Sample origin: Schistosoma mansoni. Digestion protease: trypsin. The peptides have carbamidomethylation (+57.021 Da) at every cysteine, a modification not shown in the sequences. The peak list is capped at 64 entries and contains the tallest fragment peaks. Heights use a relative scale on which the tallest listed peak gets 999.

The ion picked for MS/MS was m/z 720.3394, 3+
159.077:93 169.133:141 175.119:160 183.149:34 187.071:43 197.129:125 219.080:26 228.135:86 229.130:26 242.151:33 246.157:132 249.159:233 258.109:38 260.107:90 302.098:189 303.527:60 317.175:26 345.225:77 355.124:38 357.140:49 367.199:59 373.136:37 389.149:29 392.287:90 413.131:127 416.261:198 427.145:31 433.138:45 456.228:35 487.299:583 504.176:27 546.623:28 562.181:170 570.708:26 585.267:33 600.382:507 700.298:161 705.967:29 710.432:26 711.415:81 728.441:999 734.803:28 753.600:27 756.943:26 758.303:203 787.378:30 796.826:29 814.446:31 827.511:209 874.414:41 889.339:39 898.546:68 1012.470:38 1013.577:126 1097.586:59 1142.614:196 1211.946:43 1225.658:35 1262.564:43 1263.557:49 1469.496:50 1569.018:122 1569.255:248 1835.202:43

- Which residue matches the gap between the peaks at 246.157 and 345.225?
  Here the gap is 99.068, a match for valine (V) with its residue mass of 99.068.

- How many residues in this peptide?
  20 residues long.

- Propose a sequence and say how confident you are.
  N(deam)ADMEPVMQEDAVQIAAVAR
Certainty: 99%

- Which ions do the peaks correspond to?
  159.077 is a2, 169.133 is int PV-CO, 175.119 is y1, 187.071 is b2, 197.129 is int PV, 228.135 is int VQ, 229.130 is y2-NH3, 242.151 is int QI, 246.157 is y2, 258.109 is int QE, 260.107 is int MQ, 302.098 is b3, 345.225 is y3, 355.124 is int QED-H2O, 373.136 is int QED, 389.149 is int MQE, 416.261 is y4, 433.138 is b4, 456.228 is int PVMQ, 487.299 is y5, 504.176 is int MQED, 562.181 is b5, 585.267 is int PVMQE, 600.382 is y6, 700.298 is int PVMQED, 711.415 is y7-NH3, 728.441 is y7, 758.303 is b7, 827.511 is y8, 889.339 is b8, 898.546 is y9, 1013.577 is y10, 1142.614 is y11